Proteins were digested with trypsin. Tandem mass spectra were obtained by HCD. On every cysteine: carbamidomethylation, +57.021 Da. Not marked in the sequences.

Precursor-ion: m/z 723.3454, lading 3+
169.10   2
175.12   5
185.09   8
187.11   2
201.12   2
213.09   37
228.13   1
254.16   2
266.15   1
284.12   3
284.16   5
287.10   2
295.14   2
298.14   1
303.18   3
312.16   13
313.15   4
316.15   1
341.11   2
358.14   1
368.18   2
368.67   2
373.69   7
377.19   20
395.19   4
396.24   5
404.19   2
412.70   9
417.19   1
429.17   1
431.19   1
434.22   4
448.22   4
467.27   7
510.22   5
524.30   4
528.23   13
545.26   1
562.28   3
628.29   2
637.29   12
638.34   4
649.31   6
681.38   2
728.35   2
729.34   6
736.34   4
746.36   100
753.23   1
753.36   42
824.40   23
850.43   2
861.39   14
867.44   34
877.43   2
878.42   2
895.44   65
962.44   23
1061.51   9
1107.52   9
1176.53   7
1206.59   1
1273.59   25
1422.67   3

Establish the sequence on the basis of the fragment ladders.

The precursor m/z of 723.3454 at charge 3+ translates to a neutral mass of 2167.014 Da.

The y-ion series, read from the C-terminus, with a start of 19.018 (water plus a proton):
y1 175.12: +156.10 = R
y2 303.18: +128.06 = Q
y3 434.22: +131.04 = M
y4 562.28: +128.06 = Q
y5 649.31: +87.03 = S
y6 746.36: +97.05 = P
y7 861.39: +115.03 = D
y8 962.44: +101.05 = T
y9 1061.51: +99.07 = V
y10 1176.53: +115.02 = D
y11 1273.59: +97.06 = P
From the final y ion to the full peptide (MH+): 894.43 = a stretch of undetermined residues

b ions: N-terminus first, starting mass one proton (1.007):
b2 254.16: +253.15 = a gap, perhaps P + R
b4 396.24: +142.08 = tentatively A + A
b5 467.27: +71.03 = A
b6 524.30: +57.03 = G
b7 638.34: +114.04 = N
b8 753.36: +115.02 = D
b9 824.40: +71.04 = A
b10 895.44: +71.04 = A
b12 1107.52: +212.08 = a gap, perhaps D + P
b13 1206.59: +99.07 = V
b15 1422.67: +216.08 = a gap, perhaps D + T, or E + S

Together the steps give (253.15 Da)(142.08 Da)AGNDAAPDVTDPSQMQR, with each open stretch written as its mass.

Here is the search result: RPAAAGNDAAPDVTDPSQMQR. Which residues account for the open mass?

RP weighs 253.154, for the gap of 253.15.
AA weighs 142.074, for the gap of 142.08.
Total: 2167.008 Da calculated, 2167.014 Da from the precursor.

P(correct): 0.99
Explained peaks: 175.12 -> y1; 303.18 -> y2; 434.22 -> y3; 562.28 -> y4; 649.31 -> y5; 746.36 -> y6; 373.69 -> y6 2+; 861.39 -> y7; 962.44 -> y8; 1061.51 -> y9; 1176.53 -> y10; 1273.59 -> y11; 637.29 -> y11 2+; 254.16 -> b2; 396.24 -> b4; 467.27 -> b5; 524.30 -> b6; 638.34 -> b7; 753.36 -> b8; 377.19 -> b8 2+; 824.40 -> b9; 412.70 -> b9 2+; 895.44 -> b10; 448.22 -> b10 2+; 1107.52 -> b12; 1206.59 -> b13; 1422.67 -> b15; 417.19 -> y3-NH3; 545.26 -> y4-NH3; 316.15 -> y5-H2O 2+; 728.35 -> y6-H2O; 729.34 -> y6-NH3; 628.29 -> y11-H2O 2+; 736.34 -> b8-NH3; 368.18 -> b8-H2O 2+; 368.67 -> b8-NH3 2+; 404.19 -> b9-NH3 2+; 877.43 -> b10-H2O; 878.42 -> b10-NH3; 867.44 -> a10; 169.10 -> PA internal; 185.09 -> PS internal; 201.12 -> VT internal; 213.09 -> PD internal; 284.12 -> APD internal; 287.10 -> GND internal; 295.14 -> PSQ-H2O internal; 312.16 -> PDV internal; 313.15 -> PSQ internal; 358.14 -> AGND internal; 528.23 -> PDVTD internal